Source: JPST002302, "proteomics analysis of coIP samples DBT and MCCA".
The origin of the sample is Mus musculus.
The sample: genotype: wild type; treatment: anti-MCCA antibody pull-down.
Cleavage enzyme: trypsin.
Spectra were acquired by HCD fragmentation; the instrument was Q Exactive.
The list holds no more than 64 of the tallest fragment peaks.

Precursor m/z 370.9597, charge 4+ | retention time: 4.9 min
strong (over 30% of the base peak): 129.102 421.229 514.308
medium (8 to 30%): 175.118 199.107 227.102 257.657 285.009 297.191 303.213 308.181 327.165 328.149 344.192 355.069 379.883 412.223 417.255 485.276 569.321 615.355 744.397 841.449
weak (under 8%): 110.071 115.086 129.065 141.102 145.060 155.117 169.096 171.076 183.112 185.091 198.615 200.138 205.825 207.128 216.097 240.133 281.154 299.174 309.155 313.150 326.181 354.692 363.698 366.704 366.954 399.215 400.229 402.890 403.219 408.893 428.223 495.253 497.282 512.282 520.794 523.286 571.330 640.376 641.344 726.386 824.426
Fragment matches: y1+ +R at 175.118, y2+ +K at 303.213, y3+ +N at 417.255, y4+ +P at 514.308, y4++ at 257.657, y5+ +T at 615.355, y5++ at 308.181, y6+ +E at 744.397, y7+ +P at 841.449, y7++ at 421.229, y7+++ at 281.154, y8++ +K at 485.276, y9++ +A at 520.794, y10++ +P at 569.321, y10+++ at 379.883, y11+++ +S at 408.893, y12++ +G at 641.344, b2+ +KA at 200.138, b4+ +GS at 344.192, b6+ +PA at 512.282, b7+ +K at 640.376, y3-NH3+ at 400.229, y4-NH3+ at 497.282, y5-H2O++ at 299.174, y6-H2O+ at 726.386, y6-H2O++ at 363.698, y7-NH3+ at 824.426, y7-H2O++ at 412.223, b2-NH3+ at 183.112, b3-NH3+ at 240.133, b4-H2O+ at 326.181, b4-NH3+ at 327.165, b6-NH3+ at 495.253, precursor-NH3++++ at 366.704, internal AG at 129.065, internal PA-CO at 141.102, internal GS at 145.060, internal PA at 169.096, internal SP at 185.091, internal TP at 199.107, internal AGS at 216.097, internal PE at 227.102, internal PAK at 297.191, internal TPN at 313.150, internal PET at 328.149, internal PAKPE at 523.286, precursor-NH3++++ isotope at 366.954
Peptide matches:
- KAGSPAKPETPNKR (0.99)
Formula: C63H109N21O20 | Monoisotopic mass: 1479.8158 Da | Explained intensity: 70% | Protein: Unconventional myosin-XVIIIa (Myo18a, A0A4Y5WWJ7) | Protein positions: 220-233 | Organism: Mus musculus | Neutral mass: 1479.810 Da